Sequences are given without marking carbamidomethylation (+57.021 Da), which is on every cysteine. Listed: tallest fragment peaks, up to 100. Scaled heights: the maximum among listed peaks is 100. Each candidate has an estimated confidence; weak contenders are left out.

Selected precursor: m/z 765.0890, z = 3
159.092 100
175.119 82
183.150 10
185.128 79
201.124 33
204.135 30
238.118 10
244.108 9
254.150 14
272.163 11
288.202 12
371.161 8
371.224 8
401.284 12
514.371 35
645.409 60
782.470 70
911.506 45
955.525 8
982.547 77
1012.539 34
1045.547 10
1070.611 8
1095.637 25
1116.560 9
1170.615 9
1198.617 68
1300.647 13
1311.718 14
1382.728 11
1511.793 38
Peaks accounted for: 159.092 immonium W, 175.119 y1, 185.128 b2, 244.108 int. GW, 254.150 b3-18, 272.163 b3, 288.202 y2, 371.224 b4, 401.284 y3, 514.371 y4, 645.409 y5, 782.470 y6, 911.506 y7, 955.525 b9, 982.547 y8, 1012.539 b10, 1095.637 y9, 1198.617 b11, 1311.718 b12, 1382.728 b13, 1511.793 b14
Proposed peptide: IASVIARDEGWLAEHMLLIR (99%)
Mods: none
Elemental formula: C103H169N29O28S
Theoretical neutral mass: 2292.2413 Da
Error: +1.7 ppm
Observed mass: 2292.245 Da

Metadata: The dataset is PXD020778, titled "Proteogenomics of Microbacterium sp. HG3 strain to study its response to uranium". The biological source of the sample is Microbacterium sp. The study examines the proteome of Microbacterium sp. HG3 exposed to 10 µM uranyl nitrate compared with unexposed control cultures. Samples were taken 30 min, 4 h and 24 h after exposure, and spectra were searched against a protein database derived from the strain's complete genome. Enzyme: trypsin. Measured on Q Exactive HF.